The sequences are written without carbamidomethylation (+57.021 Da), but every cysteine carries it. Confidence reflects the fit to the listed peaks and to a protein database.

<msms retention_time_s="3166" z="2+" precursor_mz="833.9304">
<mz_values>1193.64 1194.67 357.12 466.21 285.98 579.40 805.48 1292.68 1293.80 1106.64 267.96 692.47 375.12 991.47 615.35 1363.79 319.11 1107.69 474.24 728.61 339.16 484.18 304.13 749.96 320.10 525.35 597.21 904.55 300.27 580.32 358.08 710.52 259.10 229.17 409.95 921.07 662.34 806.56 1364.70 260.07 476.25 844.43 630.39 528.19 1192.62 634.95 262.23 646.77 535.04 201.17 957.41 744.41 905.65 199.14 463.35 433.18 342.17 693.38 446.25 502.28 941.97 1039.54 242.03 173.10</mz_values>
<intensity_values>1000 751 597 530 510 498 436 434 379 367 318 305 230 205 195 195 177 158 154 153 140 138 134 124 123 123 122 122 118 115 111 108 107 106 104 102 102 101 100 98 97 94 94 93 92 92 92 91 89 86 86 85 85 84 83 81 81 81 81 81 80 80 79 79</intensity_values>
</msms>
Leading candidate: DSTAVSDSVLLLFGDK, probability 99%
Share of listed intensity explained: 64%
Cleavages seen: 12 of 15
Observed mass: 1665.846 Da
Order not shown by the fragments: D1-T3, D15-K16
Assignments:
262.23 y2
304.13 b3
319.11 y3
357.12 b4-18
358.08 b4-18 isotope
375.12 b4
446.25 a5
466.21 y4
474.24 b5
579.40 y5
580.32 y5 isotope
646.77 y12(2+)
692.47 y6
693.38 y6 isotope
805.48 y7
806.56 y7 isotope
844.43 b9-18
904.55 y8
905.65 y8 isotope
957.41 b10-18
991.47 y9
1106.64 y10
1107.69 y10 isotope
1193.64 y11
1194.67 y11 isotope
1292.68 y12
1293.80 y12 isotope
1363.79 y13
1364.70 y13 isotope

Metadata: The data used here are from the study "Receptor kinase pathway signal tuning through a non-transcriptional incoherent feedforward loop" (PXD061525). Species sampled: Arabidopsis thaliana. Recorded for this sample: treatment: CLE45 peptide; material: roots; dose: 20 nM; time: 3 h treatment; extract: anti-GFP immunoprecipitate, gel lane 15-250 kDa. Digestion of the proteins employed trypsin. The instrument used was Orbitrap Fusion. Fragment masses are of low resolution, good to about 0.5 m/z.